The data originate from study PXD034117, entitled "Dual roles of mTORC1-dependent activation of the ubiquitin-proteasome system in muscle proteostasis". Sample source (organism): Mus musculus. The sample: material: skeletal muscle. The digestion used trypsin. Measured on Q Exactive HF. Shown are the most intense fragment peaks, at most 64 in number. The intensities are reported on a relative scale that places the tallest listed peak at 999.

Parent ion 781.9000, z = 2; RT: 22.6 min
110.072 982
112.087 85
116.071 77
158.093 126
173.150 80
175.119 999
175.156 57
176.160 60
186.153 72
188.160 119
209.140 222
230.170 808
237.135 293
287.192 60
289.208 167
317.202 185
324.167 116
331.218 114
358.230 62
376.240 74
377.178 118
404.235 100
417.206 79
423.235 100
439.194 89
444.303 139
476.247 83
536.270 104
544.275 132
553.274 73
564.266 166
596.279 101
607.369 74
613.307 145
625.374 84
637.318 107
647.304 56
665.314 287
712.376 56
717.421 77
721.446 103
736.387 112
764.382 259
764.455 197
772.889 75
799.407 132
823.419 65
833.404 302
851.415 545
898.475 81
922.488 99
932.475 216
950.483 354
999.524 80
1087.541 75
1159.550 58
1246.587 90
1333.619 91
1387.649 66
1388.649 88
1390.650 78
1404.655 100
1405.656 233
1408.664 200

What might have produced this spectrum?
  (+229.16)-SSC(+57.02)TVSVHVSDR: 99%

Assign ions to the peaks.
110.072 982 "imm. H"
112.087 85 "imm. R-NH3"
116.071 77 "n/a"
158.093 126 "y1-NH3"
173.150 80 "n/a"
175.119 999 "y1"
175.156 57 "n/a"
176.160 60 "n/a"
186.153 72 "n/a"
188.160 119 "n/a"
209.140 222 "int VH-CO"
230.170 808 "intact tag"
237.135 293 "int VH"
287.192 60 "n/a"
289.208 167 "a1"
317.202 185 "b1"
324.167 116 "int SVH"
331.218 114 "n/a"
358.230 62 "n/a"
376.240 74 "a2"
377.178 118 "y3"
404.235 100 "b2"
417.206 79 "n/a"
423.235 100 "int VSVH"
439.194 89 "int HVSD"
444.303 139 "n/a"
476.247 83 "y4"
536.270 104 "a3"
544.275 132 "b8^2+"
553.274 73 "n/a"
564.266 166 "b3"
596.279 101 "y5-NH3"
607.369 74 "n/a"
613.307 145 "y5"
625.374 84 "n/a"
637.318 107 "b10^2+"
647.304 56 "b4-H2O"
665.314 287 "b4"
712.376 56 "y6"
717.421 77 "n/a"
721.446 103 "n/a"
736.387 112 "a5"
764.382 259 "b5"
764.455 197 "n/a"
772.889 75 "parent-H2O^2+"
799.407 132 "y7"
823.419 65 "a6"
833.404 302 "b6-H2O"
851.415 545 "b6"
898.475 81 "y8"
922.488 99 "a7"
932.475 216 "b7-H2O"
950.483 354 "b7"
999.524 80 "y9"
1087.541 75 "b8"
1159.550 58 "y10"
1246.587 90 "y11"
1333.619 91 "n/a"
1387.649 66 "n/a"
1388.649 88 "n/a"
1390.650 78 "n/a"
1404.655 100 "n/a"
1405.656 233 "n/a"
1408.664 200 "n/a"